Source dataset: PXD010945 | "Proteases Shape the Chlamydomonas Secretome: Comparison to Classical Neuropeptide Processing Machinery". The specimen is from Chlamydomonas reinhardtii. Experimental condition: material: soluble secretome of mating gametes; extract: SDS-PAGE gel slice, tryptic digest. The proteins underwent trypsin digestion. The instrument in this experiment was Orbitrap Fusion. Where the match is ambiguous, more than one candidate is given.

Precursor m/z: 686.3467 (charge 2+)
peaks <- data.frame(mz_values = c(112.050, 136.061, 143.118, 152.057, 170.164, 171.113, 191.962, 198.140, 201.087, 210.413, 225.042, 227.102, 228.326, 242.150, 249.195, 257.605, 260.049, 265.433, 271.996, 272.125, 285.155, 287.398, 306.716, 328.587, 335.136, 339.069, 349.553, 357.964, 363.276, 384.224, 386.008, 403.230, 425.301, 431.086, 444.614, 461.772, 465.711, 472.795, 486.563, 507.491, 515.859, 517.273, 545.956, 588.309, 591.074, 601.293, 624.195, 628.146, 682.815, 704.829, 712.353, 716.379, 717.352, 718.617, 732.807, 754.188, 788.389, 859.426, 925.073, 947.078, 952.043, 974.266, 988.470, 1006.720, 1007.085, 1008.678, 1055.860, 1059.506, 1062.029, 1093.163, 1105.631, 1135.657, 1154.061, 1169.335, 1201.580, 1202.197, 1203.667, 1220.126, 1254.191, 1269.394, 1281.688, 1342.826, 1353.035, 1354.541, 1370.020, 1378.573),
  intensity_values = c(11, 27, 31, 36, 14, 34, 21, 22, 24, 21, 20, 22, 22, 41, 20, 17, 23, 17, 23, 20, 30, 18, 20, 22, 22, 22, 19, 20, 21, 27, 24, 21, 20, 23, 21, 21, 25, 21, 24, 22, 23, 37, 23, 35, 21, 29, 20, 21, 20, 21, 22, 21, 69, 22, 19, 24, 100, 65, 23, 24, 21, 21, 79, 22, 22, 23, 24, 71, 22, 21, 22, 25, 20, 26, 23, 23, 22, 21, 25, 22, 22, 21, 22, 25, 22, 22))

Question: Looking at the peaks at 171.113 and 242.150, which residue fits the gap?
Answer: Between the peaks lies a gap of 71.037, matching alanine (A), for which the residue mass is 71.037.

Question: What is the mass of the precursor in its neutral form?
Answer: A neutral mass of 1370.679 Da follows from (m/z − 1.00728) × 2.

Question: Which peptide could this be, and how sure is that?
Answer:
1. AVAAAEAAEAGGGGAAK 0.99

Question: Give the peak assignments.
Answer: 143.12: a2, 171.11: b2, 242.15: b3, 272.13: int AAE, 384.22: b5, 403.23: y5, 517.27: y7, 588.31: y8, 601.29: y15^2, 717.35: y9, 788.39: y10, 859.43: y11, 988.47: y12, 1059.51: y13, 1201.58: y15

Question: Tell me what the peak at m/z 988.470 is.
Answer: The peak at m/z 988.470 is the ion y12, which here means the last 12 residues (EAAEAGGGGAAK), charge 1+.

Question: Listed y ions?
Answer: y5, y7, y8, y9, y10, y11, y12, y13 and y15.